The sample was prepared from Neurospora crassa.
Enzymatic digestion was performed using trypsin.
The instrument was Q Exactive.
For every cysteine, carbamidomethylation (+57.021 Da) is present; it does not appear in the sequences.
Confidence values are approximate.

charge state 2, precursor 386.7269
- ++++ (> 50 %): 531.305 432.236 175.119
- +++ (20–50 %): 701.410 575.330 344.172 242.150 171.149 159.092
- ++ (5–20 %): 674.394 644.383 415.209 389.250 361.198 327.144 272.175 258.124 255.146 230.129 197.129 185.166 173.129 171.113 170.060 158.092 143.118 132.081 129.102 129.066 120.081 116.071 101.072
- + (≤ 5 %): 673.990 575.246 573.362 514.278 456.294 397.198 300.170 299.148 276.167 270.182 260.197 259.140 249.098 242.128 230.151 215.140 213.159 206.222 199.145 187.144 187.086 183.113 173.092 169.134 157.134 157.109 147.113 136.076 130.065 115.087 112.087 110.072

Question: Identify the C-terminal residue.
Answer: R, that is, arginine.

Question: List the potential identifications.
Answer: AGLVAWR
ID confidence: confident

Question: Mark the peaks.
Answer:
y1: 175.12
y2: 361.20
y3: 432.24
y4: 531.31
y5: 644.38
y6: 701.41
b2: 129.07
b3: 242.15
y1-H2O: 157.11
y1-NH3: 158.09
y2-NH3: 344.17
y3-NH3: 415.21
y4-NH3: 514.28
a2: 101.07
int GL-CO: 143.12
int GL: 171.11
int LV-CO: 185.17
int LV: 213.16
int AW-CO: 230.13
int AW: 258.12
int GLV: 270.18
immonium R-NH3: 112.09
immonium W: 159.09

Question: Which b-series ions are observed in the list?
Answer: b2 and b3.

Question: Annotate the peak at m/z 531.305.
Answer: Ion: y4. m/z: 531.305. Corresponds to the last 4 residues (VAWR), charge 1+.